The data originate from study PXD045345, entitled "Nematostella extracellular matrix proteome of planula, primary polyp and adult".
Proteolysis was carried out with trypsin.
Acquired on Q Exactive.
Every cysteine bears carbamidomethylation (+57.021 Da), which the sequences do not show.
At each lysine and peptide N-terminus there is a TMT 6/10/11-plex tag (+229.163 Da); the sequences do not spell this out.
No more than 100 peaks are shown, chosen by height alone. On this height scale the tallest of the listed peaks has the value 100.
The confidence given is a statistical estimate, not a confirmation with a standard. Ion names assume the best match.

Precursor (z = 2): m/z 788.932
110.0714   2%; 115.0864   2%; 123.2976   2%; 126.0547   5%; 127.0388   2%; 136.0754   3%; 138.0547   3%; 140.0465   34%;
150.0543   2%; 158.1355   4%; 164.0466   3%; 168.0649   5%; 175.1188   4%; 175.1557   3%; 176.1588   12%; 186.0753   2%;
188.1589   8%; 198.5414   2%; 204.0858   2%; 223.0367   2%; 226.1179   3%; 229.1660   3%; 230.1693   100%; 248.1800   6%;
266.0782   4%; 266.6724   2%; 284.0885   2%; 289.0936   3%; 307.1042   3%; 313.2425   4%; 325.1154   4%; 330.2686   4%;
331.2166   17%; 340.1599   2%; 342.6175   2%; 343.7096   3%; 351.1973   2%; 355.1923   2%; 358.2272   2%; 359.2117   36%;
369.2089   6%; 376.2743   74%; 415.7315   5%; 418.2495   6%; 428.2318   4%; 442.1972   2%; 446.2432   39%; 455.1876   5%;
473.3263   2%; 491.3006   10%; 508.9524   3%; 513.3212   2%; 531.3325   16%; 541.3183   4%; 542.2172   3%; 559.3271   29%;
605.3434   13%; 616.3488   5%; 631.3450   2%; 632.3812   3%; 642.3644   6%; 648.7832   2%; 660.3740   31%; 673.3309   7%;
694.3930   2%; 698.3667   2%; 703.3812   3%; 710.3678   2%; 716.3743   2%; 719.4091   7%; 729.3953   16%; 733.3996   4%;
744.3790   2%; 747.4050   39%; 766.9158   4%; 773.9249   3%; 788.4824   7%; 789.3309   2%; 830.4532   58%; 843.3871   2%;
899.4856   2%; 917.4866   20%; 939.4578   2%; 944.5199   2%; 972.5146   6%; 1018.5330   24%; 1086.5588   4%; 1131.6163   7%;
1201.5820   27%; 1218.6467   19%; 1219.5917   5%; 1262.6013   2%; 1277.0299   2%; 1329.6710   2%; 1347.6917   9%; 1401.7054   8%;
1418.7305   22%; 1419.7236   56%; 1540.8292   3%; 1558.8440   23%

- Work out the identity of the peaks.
  376.27 y1, 491.30 y2, 605.34 y3, 733.40 y4, 830.45 y5, 415.73 y5++, 917.49 y6, 1018.53 y7, 1131.62 y8, 1218.65 y9, 359.21 b1, 446.24 b2, 559.33 b3, 660.37 b4, 747.41 b5, 972.51 b7, 1086.56 b8, 1201.58 b9, 716.37 y4-NH3, 428.23 b2-H2O, 541.32 b3-H2O, 642.36 b4-H2O, 729.40 b5-H2O, 331.22 a1, 418.25 a2, 531.33 a3, 632.38 a4, 719.41 a5, 944.52 a7, 226.12 internal-PQ, 340.16 internal-PQN, 455.19 internal-PQND, 230.17 whole tag

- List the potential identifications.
  ESITSPQNDK (0.99)

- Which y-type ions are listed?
  y1, y2, y3, y4, y5, y6, y7, y8 and y9.